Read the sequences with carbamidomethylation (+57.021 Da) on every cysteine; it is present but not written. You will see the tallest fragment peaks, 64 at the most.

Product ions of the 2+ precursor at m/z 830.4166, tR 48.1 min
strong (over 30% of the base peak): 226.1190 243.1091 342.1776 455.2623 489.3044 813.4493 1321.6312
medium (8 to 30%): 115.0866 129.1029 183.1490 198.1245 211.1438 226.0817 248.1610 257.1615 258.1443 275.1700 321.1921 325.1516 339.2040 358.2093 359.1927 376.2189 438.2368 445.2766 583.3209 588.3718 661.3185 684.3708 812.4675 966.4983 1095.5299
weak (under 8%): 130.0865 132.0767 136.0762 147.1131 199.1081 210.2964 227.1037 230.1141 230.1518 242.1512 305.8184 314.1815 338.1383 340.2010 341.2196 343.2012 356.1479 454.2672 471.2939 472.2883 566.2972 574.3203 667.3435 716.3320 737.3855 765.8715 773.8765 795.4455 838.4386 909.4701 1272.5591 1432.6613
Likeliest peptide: IPQPEEGATYEGIQK, probability 70% / LPQPEEGATYEGIQK, probability 30%
Leucine and isoleucine cannot be told apart here.
Precursor neutral mass: 1658.819 Da
Peak annotations for the leading candidate: 129.1029 y(1)-H2O; 130.0865 y(1)-NH3; 136.0762 imm Y; 147.1131 y(1); 183.1490 a(2); 211.1438 b(2); 230.1141 internal-GAT; 257.1615 y(2)-H2O; 258.1443 y(2)-NH3; 275.1700 y(2); 321.1921 b(3)-H2O; 338.1383 internal-PEE-H2O; 339.2040 b(3); 356.1479 internal-PEE; 445.2766 y(4); 574.3203 y(5); 661.3185 y(12)++; 716.3320 y(13)-H2O++; 737.3855 y(6); 773.8765 y(14)++; 838.4386 y(7); 909.4701 y(8); 966.4983 y(9); 1095.5299 y(10); 1272.5591 b(12); 1321.6312 y(12); 1432.6613 y(13)-NH3

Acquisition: Proteolysis was carried out with trypsin. MS/MS acquired on Q Exactive.